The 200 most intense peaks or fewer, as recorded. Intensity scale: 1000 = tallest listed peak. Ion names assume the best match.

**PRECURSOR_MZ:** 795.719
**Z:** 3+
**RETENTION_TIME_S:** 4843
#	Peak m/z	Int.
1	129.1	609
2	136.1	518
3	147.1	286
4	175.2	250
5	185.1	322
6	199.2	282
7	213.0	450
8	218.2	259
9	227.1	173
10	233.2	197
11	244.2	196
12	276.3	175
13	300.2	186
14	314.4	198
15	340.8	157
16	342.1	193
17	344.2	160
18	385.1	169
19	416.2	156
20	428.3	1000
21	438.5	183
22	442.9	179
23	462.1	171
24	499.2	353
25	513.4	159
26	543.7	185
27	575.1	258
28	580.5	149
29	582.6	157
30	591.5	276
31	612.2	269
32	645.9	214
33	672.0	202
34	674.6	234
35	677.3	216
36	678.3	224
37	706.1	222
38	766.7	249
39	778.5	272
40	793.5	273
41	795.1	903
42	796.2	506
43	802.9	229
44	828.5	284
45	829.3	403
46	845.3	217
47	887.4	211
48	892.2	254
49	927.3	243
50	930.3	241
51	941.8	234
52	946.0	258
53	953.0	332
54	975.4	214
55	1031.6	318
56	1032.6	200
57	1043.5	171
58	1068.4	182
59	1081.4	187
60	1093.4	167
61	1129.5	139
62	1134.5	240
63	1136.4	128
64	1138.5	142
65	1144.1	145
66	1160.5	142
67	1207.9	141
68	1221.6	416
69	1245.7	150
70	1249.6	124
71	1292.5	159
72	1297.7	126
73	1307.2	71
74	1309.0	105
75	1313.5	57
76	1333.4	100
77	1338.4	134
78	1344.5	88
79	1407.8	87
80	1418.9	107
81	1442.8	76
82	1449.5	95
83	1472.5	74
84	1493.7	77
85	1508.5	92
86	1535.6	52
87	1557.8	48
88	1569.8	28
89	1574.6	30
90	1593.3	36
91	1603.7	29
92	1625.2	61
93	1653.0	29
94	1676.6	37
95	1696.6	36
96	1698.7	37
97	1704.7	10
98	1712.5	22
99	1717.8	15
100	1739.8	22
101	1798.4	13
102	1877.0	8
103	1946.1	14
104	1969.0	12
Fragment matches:
ion	m/z
y1-H2O	129.1
imm. Y	136.1
y1	147.1
y2	218.2
y4	428.3
b4-H2O	462.1
y5	499.2
b5-H2O	575.1
y6	612.2
b6-NH3	677.3
b7	793.5
y8	829.3
b17++	887.4
y9	930.3
y19++	953.0
y10	1031.6
y10 iso1	1032.6
b10	1093.4
y11	1134.5
y12	1221.6
y13	1292.5
y15	1493.7
Top hit: YDNSLTVVSNASCTTNCLAPLAK (confidence 99%)
PTMs: none; Formula: C100H165N27O36S2; Explained intensity: 35%; Backbone bonds with an ion: 14 of 22; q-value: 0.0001; Taxon: Xenopus laevis; Order not fixed by the main ion series: Y1-S4, L5-V7, S9-N10, N16-C17, P20-L21

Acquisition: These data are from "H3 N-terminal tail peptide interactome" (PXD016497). Taxon: Xenopus laevis. Sample conditions: material: egg extract; extract: biotinylated H3.3 N-terminal tail peptide pull-down, streptavidin beads. Peptides were produced with trypsin as the protease. Recorded with HCD fragmentation (instrument: Orbitrap Fusion). Fragments were measured at unit resolution, so match them within 0.5 m/z.